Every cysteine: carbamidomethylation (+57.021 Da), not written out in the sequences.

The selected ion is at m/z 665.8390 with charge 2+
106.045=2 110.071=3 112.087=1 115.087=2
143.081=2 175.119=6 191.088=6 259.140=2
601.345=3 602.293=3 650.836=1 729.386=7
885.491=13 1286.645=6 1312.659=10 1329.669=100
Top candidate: AATSDRPSPATTR (0.90)
Modified residues: none | Calculated mass: 1329.6637 Da | Error: -0.2 ppm | Explained intensity: 21% | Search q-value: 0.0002 | Precursor neutral mass: 1329.663 Da
Fragment annotation:
106.045=2(unknown) 110.071=3(unknown) 112.087=1(immonium R-NH3) 115.087=2(a2)
143.081=2(b2) 175.119=6(y1) 191.088=6(unknown) 259.140=2(y2-NH3)
601.345=3(unknown) 602.293=3(b6) 650.836=1(unknown) 729.386=7(y7)
885.491=13(y8) 1286.645=6(unknown) 1312.659=10(unknown) 1329.669=100(unknown)

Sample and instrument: Source organism: Streptomyces rimosus subsp. rimosus. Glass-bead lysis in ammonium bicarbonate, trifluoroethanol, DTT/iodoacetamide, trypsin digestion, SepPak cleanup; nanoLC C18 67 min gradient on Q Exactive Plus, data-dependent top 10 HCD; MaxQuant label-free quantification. Experimental condition: material: cells. Protein digestion was performed with trypsin. Fragment peaks have been charge-reduced to 1+ wherever their charge could be determined.